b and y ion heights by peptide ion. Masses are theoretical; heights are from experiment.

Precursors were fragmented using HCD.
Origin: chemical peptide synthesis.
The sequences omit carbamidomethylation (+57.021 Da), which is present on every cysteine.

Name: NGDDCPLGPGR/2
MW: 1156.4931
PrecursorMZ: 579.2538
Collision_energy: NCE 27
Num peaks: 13
172.072 19 b2
175.119 8 y1
287.099 10 b3
329.193 25 y3
378.695 8 y7++
386.215 48 y4
402.126 12 b4
499.299 15 y5
522.232 6 y10++
562.156 11 b5
596.352 100 y6
756.382 24 y7
871.409 22 y8

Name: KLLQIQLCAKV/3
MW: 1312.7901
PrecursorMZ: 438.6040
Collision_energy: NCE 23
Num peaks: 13
118.086 15 y1
159.113 90 y3++
246.181 19 y2
298.710 9 b5++
317.218 19 y3
355.270 11 b3
362.739 11 b6++
477.249 53 y4
483.329 64 b4
590.333 100 y5
596.413 52 b5
718.392 39 y6
724.472 23 b6

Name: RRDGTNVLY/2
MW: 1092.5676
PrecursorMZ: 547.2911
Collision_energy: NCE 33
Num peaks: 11
182.081 25 y1
243.133 2 b4++
295.165 22 y2
313.210 7 b2
350.678 68 b6++
400.212 81 b7++
428.236 15 b3
456.754 100 b8++
700.349 8 b6
799.417 12 b7
912.501 4 b8

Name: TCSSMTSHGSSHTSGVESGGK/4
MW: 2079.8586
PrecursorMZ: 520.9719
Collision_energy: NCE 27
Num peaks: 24
147.113 1 y1
261.156 1 y3
262.086 24 b2
348.188 6 y4
420.829 2 b12+++
442.873 2 y14+++
454.512 2 b13+++
471.883 2 y15+++
477.230 2 y5
505.566 4 y16+++
549.246 5 y17+++
578.257 14 y18+++
595.276 18 y13++
607.267 100 y19+++
630.740 2 b12++
633.320 10 y7
660.611 24 y20+++
663.805 9 y14++
707.321 10 y15++
720.352 16 y8
757.845 10 y16++
821.400 7 y9
823.365 8 y17++
866.881 5 y18++

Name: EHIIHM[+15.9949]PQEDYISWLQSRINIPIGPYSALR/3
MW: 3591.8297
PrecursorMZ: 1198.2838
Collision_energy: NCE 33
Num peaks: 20
175.119 16 y1
267.109 65 b2
380.193 100 b3
493.277 34 b4
630.336 31 b5
763.410 4 y7
777.371 26 b6
842.978 3 y15++
899.520 3 y16++
973.547 21 y9
992.560 4 y17++
1036.076 8 y18++
1092.618 3 y19++
1174.150 25 y20++
1200.674 5 y11
1231.663 6 y21++
1296.184 5 y22++
1408.740 75 y24++
1482.258 10 y25++
1550.787 7 y26++

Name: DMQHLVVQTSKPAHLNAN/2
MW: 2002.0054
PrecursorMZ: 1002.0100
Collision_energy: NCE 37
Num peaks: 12
133.061 9 y1
247.075 13 b2
375.133 17 b3
512.192 100 b4
568.284 14 y5
625.276 73 b5
724.345 41 b6
736.374 32 y7
823.413 14 b7
864.469 7 y8
1052.548 6 y10
1279.675 7 y12

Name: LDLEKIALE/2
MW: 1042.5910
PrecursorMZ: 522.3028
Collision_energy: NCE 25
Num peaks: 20
148.060 75 y1
229.118 100 b2
261.145 36 y2
332.182 5 y3
342.202 15 b3
356.716 1 b6++
392.234 5 b7++
408.247 37 y7++
445.266 4 y4
448.776 5 b8++
465.761 2 y8++
471.245 11 b4
573.361 26 y5
599.340 6 b5
702.403 40 y6
712.424 9 b6
783.461 40 b7
815.487 74 y7
896.545 28 b8
930.514 36 y8

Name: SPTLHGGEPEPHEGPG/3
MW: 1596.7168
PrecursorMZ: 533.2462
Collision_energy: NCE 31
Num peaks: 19
173.092 91 y2
185.092 45 b2
230.114 18 y3
359.156 10 y4
390.188 26 b8++
410.185 75 y8++
438.714 17 b9++
503.235 6 b10++
536.283 6 b5
593.268 100 y6
600.257 21 y12++
650.326 7 b7
707.323 27 y14++
713.323 10 b14++
755.850 11 y15++
779.368 43 b8
819.363 50 y8
1005.464 6 b10
1062.449 7 y11

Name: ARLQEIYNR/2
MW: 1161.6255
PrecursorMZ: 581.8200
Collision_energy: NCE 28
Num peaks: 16
175.119 88 y1
228.146 30 b2
289.162 17 y2
341.230 16 b3
452.225 29 y3
468.251 9 y7++
469.288 11 b4
546.301 9 y8++
565.309 100 y4
598.331 90 b5
694.352 48 y5
711.415 60 b6
822.410 43 y6
874.478 42 b7
935.495 88 y7
988.521 72 b8

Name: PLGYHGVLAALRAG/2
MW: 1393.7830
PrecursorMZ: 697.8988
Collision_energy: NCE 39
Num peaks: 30
147.076 1 y2
211.144 25 b2
268.166 46 b3
303.178 6 y3
362.692 1 b7++
416.262 5 y4
419.235 1 b8++
431.229 5 b4
454.753 1 b9++
482.788 27 y10++
487.299 11 y5
558.336 21 y6
564.320 2 y11++
568.288 5 b5
592.830 3 y12++
624.864 1 b12++
625.309 6 b6
649.372 4 y13++
671.420 34 y7
724.378 3 b7
770.488 21 y8
827.510 100 y9
837.462 3 b8
908.499 2 b9
964.569 42 y10
979.536 2 b10
1092.620 1 b11
1127.632 6 y11
1184.653 18 y12
1297.738 5 y13

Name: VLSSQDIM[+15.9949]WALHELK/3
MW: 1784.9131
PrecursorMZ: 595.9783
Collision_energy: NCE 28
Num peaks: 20
147.113 5 y1
213.160 27 b2
260.197 8 y2
300.192 4 b3
389.239 8 y3
522.271 2 y8++
526.298 11 y4
578.813 3 y9++
630.309 2 b6
636.326 4 y10++
639.382 9 y5
700.356 7 y11++
710.420 9 y6
743.872 15 y12++
787.388 100 y13++
843.930 20 y14++
896.499 13 y7
1043.534 11 y8
1156.618 5 y9
1271.645 5 y10

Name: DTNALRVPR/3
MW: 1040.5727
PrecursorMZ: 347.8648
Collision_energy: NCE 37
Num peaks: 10
175.119 89 y1
217.082 9 b2
264.174 25 y4++
272.172 100 y2
320.716 38 y5++
356.235 72 y6++
371.240 57 y3
413.256 97 y7++
463.780 19 y8++
527.341 5 y4

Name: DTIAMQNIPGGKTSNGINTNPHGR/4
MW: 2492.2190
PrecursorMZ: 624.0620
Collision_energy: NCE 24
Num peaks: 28
175.119 2 y1
217.082 15 b2
330.166 10 b3
398.196 4 y7++
401.203 11 b4
466.252 10 y4
532.244 5 b5
536.273 28 y16+++
540.271 4 y10++
580.295 9 y5
583.787 3 y11++
611.982 12 y18+++
654.668 20 y19+++
681.343 3 y6
698.348 33 y20+++
698.358 33 y13++
722.027 36 y21+++
754.703 3 b22+++
755.379 7 y15++
759.722 15 y22+++
764.875 3 b15++
774.345 6 b7
793.386 6 b16++
795.386 14 y7
803.906 100 y16++
849.928 4 b17++
887.429 7 b8
917.469 7 y18++

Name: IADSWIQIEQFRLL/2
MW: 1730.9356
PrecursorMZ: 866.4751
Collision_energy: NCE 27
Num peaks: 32
132.102 1 y1
185.128 34 b2
245.186 9 y2
300.155 37 b3
387.187 45 b4
401.287 55 y3
523.803 2 y8++
548.355 48 y4
573.267 74 b5
580.345 2 y9++
673.385 2 y10++
676.414 42 y5
686.351 24 b6
716.901 1 y11++
744.386 11 b12++
774.414 1 y12++
800.928 4 b13++
805.457 75 y6
809.933 1 y13++
814.409 18 b7
918.541 50 y7
927.493 9 b8
1046.599 100 y8
1056.536 4 b9
1159.683 61 y9
1184.595 2 b10
1331.663 2 b11
1345.763 15 y10
1432.795 7 y11
1487.764 2 b12
1547.822 10 y12
1618.859 3 y13